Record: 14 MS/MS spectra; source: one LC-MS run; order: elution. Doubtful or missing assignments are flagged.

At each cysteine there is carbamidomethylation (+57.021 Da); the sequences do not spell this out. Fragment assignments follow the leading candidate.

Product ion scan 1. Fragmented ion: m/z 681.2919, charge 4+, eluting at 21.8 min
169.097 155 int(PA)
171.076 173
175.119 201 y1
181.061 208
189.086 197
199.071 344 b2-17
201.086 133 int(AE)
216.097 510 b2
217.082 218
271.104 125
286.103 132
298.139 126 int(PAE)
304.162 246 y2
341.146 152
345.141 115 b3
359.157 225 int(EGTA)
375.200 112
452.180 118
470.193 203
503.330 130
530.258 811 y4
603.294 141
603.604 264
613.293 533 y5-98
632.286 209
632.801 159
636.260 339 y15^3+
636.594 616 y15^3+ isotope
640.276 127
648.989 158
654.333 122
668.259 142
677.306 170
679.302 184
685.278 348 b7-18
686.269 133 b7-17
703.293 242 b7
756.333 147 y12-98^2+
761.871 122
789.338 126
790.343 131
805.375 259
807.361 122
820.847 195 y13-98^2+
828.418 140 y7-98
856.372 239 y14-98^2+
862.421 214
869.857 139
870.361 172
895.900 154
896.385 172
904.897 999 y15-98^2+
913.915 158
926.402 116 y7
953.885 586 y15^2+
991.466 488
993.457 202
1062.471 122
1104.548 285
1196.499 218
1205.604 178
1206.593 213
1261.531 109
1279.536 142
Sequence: SQEGTAEIPAECQEEHSKT(+79.97)PEER, confident, 98%
Molecular formula: C106H169N32O48PS; Explained intensity: 51%; Protein match: 182 kDa tankyrase-1-binding protein (Tnks1bp1, P58871); Residues the ladder does not order: S1-Q2, G4-E7, P9-H16, S17-T19, P20-E21
Probable second peptide in the scan: ESSESTNTTIEDEDTKVR, charge 3, m/z 680.98; its peaks: 217.082 (b2), 503.330 (y4), 991.466 (y8), 1104.548 (y9), 1205.604 (y10)

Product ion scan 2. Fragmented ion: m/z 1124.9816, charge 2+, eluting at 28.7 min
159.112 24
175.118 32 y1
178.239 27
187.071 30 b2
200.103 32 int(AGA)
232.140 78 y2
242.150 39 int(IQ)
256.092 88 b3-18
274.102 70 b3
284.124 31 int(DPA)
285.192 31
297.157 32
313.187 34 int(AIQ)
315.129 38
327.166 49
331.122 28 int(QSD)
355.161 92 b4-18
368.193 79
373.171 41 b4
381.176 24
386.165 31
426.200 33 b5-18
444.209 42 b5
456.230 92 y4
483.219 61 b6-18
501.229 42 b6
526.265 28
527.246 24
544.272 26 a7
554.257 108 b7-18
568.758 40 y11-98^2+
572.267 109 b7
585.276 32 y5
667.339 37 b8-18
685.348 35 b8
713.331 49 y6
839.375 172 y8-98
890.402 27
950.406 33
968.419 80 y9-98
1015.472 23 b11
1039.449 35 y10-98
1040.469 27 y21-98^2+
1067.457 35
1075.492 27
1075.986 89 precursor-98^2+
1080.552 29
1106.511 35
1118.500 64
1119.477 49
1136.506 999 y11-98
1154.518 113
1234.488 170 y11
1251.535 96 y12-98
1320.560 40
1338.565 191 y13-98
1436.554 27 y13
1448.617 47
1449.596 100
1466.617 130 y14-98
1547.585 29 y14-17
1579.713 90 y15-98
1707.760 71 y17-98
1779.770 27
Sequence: ADSVAGAIQSDPAEGS(+79.97)QESHGR, confident, 99%
Molecular formula: C86H138N29O40P; Explained intensity: 78%; Protein match: Receptor-type tyrosine-protein phosphatase N2 (Ptprn2, P80560); Residues the ladder does not order: A1-D2, S10-D11, P12-S16, S19-H20

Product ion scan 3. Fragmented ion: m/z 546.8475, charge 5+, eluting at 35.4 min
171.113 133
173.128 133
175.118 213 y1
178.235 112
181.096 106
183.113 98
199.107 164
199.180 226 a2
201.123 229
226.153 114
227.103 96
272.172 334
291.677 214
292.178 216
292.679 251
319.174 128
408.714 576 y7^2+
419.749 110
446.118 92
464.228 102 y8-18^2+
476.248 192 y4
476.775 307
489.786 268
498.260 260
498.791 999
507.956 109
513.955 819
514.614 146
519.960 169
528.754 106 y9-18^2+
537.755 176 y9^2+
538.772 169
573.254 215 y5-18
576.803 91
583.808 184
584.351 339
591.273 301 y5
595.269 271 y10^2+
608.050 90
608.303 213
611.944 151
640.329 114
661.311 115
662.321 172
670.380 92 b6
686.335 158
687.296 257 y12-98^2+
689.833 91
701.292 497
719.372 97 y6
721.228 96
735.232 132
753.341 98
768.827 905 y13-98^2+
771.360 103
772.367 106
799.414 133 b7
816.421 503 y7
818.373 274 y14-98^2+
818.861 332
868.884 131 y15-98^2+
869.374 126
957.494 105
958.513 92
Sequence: LLKEGEEPTVYS(+79.97)DDEEPKDETAR, confident, 99%
Molecular formula: C112H177N28O49P; Explained intensity: 34%; Protein match: Membrane-associated progesterone receptor component 1 (Pgrmc1, O55022); Residues the ladder does not order: L1-E6, P8-D13, E20-A22

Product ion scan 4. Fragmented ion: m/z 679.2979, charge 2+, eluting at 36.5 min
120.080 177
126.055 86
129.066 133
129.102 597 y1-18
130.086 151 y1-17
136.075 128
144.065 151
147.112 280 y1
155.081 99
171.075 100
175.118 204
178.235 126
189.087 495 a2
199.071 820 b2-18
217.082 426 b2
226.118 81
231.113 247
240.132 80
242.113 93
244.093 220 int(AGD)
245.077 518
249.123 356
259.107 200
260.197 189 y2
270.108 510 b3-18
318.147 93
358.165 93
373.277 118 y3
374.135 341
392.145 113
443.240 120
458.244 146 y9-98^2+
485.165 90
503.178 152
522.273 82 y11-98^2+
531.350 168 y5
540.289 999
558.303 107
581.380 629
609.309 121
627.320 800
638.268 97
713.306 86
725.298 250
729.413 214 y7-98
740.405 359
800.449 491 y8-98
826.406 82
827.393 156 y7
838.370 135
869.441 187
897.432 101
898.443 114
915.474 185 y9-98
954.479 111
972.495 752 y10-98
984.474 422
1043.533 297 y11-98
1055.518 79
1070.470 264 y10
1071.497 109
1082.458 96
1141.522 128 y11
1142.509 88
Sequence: DTAGDAS(+79.97)ESALLK, fairly confident, 95%
Molecular formula: C52H89N14O26P; Explained intensity: 43%; Protein match: Sodium/potassium-transporting ATPase subunit alpha-2 (Atp1a2, Q6PIE5); Residues the ladder does not order: D1-T2, G4-A6, S7-E8, S9-A10

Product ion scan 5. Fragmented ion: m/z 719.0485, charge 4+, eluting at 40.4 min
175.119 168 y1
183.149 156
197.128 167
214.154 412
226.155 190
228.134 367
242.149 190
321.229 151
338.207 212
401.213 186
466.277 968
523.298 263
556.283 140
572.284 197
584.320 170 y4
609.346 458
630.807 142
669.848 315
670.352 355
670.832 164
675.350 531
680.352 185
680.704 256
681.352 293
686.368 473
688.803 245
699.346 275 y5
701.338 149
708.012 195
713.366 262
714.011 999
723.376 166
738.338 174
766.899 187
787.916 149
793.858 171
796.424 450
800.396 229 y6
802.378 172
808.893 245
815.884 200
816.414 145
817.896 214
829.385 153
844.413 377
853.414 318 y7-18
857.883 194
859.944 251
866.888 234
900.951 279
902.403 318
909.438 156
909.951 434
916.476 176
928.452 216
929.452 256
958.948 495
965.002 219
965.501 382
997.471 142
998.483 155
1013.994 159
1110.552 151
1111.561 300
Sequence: RS(+79.97)PQGSSESTSSDKEDDEATDYVFR, doubtful, 20%; else RSPQGSSES(+79.97)TSSDKEDDEATDYVFR, doubtful, 15%; else RSPQGSSESTS(+79.97)SDKEDDEATDYVFR, doubtful, 5%; else RSPQGSSEST(+79.97)SSDKEDDEATDYVFR, doubtful, 5%; else other, tentative, 55%

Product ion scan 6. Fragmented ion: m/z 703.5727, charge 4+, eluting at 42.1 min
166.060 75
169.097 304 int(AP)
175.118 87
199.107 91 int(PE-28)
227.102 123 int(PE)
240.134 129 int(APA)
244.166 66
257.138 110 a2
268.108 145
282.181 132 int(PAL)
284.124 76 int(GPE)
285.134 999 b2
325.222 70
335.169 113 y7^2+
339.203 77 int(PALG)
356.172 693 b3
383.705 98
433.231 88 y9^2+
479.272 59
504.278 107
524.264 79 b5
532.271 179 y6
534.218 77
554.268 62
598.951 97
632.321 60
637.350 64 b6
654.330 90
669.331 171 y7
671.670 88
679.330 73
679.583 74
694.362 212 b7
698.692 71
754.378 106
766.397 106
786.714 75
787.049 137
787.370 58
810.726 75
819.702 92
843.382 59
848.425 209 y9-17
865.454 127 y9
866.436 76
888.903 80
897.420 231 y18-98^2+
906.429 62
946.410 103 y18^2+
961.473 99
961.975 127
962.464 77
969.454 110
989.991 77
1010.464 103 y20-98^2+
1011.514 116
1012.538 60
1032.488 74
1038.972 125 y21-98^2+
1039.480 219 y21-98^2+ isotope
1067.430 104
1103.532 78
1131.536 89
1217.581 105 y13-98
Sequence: FHAPALGPEPAART(+79.97)PEGS(+79.97)PVHGSGPSK, fairly confident, 90%
Molecular formula: C117H181N35O42P2; Explained intensity: 59%; Protein match: Adenomatous polyposis coli protein 2 (Apc2, Q9Z1K7); Residues the ladder does not order: F1-H2, P4-A5, P8-E9, P10-S18, P19-V20, G22-K27

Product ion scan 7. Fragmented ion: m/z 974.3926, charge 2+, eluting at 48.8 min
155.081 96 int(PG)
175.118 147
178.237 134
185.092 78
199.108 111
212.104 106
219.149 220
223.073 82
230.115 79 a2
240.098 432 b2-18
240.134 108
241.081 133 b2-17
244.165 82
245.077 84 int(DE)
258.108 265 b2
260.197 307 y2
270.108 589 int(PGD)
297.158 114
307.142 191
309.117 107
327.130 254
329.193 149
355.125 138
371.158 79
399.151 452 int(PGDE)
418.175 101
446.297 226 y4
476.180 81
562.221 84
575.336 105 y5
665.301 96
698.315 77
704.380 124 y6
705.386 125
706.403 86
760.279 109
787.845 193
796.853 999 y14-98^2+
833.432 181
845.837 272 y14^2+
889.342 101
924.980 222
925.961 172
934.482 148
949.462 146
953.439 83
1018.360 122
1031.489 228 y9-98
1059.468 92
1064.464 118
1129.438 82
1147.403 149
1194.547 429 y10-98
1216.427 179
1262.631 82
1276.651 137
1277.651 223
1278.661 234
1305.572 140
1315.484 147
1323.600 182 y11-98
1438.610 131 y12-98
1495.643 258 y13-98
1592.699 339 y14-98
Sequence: EQPGDEYS(+79.97)EEEESVLK, confident, 99%
Molecular formula: C78H119N18O38P; Explained intensity: 50%; Protein match: Serine/threonine-protein kinase Nek1 (Nek1, P51954); Residues the ladder does not order: E1-Q2, P3-E10, S13-V14, L15-K16

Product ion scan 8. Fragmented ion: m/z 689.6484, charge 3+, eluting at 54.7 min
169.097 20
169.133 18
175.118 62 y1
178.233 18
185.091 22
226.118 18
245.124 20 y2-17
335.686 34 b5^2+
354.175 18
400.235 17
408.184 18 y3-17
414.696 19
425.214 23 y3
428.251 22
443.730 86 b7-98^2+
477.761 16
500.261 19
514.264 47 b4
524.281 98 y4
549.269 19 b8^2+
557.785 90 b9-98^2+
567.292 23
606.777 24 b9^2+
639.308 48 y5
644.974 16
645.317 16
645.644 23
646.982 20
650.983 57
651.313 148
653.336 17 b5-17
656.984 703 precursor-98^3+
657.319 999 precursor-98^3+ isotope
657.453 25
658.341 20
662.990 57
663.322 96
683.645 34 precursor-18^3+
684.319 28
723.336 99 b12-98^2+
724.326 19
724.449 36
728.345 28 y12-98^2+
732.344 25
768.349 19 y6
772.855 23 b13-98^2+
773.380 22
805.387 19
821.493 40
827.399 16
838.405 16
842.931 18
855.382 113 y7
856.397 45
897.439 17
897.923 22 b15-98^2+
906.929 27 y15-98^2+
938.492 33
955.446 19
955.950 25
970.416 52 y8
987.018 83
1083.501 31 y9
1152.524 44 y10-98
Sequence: RELDRFS(+79.97)LDSEDVYSR, confident, 99%
Molecular formula: C84H132N25O34P; Explained intensity: 70%; Protein match: SH3 and multiple ankyrin repeat domains protein 2 (Shank2, Q80Z38); Residues the ladder does not order: R1-D4, F6-S7, Y14-S15

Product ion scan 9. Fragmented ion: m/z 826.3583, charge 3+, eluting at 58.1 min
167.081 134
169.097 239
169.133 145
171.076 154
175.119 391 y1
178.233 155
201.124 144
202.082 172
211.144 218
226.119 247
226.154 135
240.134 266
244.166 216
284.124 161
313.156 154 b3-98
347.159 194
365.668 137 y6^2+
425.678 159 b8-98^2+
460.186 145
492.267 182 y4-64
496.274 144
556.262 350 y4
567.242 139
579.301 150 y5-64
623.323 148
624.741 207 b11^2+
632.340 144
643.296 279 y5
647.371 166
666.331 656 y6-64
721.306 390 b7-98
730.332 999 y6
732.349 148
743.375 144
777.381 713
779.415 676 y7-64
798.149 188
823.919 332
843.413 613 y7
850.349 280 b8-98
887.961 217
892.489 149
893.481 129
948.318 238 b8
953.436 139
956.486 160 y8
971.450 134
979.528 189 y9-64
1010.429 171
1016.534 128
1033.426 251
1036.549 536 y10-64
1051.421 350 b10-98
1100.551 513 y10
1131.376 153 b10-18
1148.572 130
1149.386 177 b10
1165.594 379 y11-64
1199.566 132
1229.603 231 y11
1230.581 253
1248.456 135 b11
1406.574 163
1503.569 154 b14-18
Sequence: RSS(+79.97)AGS(+79.97)LESNVEGSIISSPHM(+15.99)R, tentative, 45%; else RS(+79.97)SAGS(+79.97)LESNVEGSIISSPHM(+15.99)R, tentative, 40%; else RS(+79.97)S(+79.97)AGSLESNVEGSIISSPHM(+15.99)R, doubtful, 15%
Protein match: IQ motif and Sec7 domain 1 (Iqsec1, E9PUA3)

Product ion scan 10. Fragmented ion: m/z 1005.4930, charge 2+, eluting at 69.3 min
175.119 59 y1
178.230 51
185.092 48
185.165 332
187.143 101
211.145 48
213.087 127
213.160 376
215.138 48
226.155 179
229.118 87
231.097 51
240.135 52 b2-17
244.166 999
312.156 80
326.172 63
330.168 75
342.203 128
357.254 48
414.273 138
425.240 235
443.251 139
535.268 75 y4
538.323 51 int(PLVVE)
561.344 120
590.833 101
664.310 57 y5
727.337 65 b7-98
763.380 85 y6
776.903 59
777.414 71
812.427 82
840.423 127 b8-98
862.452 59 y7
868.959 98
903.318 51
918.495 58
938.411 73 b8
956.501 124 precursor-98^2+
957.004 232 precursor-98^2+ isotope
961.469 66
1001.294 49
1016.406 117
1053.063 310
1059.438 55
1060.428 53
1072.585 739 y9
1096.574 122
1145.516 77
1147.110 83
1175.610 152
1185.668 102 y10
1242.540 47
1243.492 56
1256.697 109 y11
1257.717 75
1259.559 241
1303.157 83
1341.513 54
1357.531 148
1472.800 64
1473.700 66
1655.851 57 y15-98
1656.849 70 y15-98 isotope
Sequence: KQDS(+79.97)SQAIPLVVESCIR, tentative, 50%; else KQDSS(+79.97)QAIPLVVESCIR, tentative, 50%
Protein match: SLIT-ROBO Rho GTPase-activating protein 2 (Srgap2, Q91Z67)

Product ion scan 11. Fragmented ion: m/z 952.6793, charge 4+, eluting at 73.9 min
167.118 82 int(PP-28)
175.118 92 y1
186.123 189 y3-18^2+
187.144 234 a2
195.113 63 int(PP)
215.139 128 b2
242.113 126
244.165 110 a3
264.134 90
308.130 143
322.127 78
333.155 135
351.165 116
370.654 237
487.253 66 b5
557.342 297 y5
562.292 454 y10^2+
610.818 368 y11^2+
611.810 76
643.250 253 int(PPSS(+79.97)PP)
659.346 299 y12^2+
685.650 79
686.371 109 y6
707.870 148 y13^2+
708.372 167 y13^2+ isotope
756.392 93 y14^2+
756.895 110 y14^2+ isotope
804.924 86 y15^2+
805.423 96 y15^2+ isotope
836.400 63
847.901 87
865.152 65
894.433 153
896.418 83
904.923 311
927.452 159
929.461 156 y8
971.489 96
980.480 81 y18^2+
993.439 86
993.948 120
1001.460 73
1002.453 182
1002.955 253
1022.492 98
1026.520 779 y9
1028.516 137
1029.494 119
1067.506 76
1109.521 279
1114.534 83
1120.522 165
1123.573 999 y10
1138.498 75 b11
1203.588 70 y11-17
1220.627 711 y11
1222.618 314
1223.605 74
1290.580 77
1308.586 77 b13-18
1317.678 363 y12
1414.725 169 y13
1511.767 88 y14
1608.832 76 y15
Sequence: TLGSQSFNTSDSTMLT(+79.97)PPSS(+79.97)PPPPPPPNEEPATLR, doubtful, 25%; else TLGSQSFNTSDS(+79.97)TMLT(+79.97)PPSSPPPPPPPNEEPATLR, doubtful, 10%; else TLGSQSFNTSDSTMLT(+79.97)PPS(+79.97)SPPPPPPPNEEPATLR, doubtful, 5%; else TLGSQSFNTSDS(+79.97)TMLTPPSS(+79.97)PPPPPPPNEEPATLR, doubtful, 5%; else other, tentative, 55%

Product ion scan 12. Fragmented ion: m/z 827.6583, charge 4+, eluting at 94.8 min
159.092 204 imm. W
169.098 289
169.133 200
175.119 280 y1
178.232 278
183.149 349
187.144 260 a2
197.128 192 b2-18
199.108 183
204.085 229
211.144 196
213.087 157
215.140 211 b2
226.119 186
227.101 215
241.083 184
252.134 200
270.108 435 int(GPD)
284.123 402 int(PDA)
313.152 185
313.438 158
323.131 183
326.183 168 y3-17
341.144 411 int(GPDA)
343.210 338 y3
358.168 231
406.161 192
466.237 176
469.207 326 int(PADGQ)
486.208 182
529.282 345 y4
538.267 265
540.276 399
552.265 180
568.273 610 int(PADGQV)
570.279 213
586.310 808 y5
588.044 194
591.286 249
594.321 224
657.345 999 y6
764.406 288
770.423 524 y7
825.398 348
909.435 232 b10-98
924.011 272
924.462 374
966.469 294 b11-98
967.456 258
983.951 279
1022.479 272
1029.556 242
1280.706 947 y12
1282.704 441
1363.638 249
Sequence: TLDGEAGS(+79.97)PVGPDALPADGQVPATQLLAGWPAR, fairly confident, 85%; else T(+79.97)LDGEAGSPVGPDALPADGQVPATQLLAGWPAR, doubtful, 5%
Molecular formula: C142H224N39O50P; Explained intensity: 48%; Protein match: Disabled homolog 2-interacting protein (Dab2ip, Q3UHC7); Residues the ladder does not order: T1-L2, D3-V21, P22-L26, P31-A32

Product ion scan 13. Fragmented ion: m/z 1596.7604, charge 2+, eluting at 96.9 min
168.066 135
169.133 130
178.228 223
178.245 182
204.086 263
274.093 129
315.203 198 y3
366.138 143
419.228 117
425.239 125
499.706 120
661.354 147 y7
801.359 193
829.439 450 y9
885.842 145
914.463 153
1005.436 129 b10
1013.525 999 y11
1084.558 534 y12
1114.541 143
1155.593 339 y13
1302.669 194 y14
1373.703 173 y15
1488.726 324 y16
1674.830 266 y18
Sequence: GAS(+79.97)PVPESSLTADLLSVDAFAAPSPASTASPAK, tentative, 55%; else GASPVPES(+79.97)SLTADLLSVDAFAAPSPASTASPAK, doubtful, 15%; else GASPVPESS(+79.97)LTADLLSVDAFAAPSPASTASPAK, doubtful, 15%; else GASPVPESSLT(+79.97)ADLLSVDAFAAPSPASTASPAK, doubtful, 5%
Protein match: Clathrin coat assembly protein AP180 (Snap91, Q61548)

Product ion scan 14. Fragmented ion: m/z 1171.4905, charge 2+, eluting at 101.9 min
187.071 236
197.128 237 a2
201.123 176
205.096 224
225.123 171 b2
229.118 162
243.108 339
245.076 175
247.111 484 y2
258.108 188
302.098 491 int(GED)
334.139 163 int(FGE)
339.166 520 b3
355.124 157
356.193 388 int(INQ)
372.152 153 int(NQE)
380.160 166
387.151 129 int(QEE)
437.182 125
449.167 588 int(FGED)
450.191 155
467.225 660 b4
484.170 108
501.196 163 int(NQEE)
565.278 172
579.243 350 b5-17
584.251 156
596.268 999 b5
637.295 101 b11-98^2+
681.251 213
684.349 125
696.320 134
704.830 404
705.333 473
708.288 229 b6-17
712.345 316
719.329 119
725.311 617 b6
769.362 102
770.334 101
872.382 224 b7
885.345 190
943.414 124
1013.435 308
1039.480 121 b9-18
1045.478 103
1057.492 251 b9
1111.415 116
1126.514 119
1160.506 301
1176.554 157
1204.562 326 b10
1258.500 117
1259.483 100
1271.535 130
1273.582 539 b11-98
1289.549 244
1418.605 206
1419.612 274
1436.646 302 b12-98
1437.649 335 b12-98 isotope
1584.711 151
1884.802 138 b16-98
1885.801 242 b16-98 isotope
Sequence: (-17.03)-QINQEEFKGFS(+79.97)YFGEDLMP, confident, 99%
Molecular formula: C104H145N22O36PS; Explained intensity: 55%; Protein match: Protein kinase C epsilon type (Prkce, P16054); Residues the ladder does not order: Q1-I2, K8-G9, S11-L17, M18-P19

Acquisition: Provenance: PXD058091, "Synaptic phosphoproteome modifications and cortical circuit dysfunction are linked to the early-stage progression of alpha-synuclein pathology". The specimen is from Mus musculus. Recorded for this sample: strain: C57; material: sensorimotor cortex homogenate; treatment: alpha-synuclein preformed fibrils; time: 3 months post-injection; extract: phosphopeptide enrichment (PolyMAC). Peptides were produced with trypsin as the protease. Run on Orbitrap Fusion Lumos, fragmented with HCD.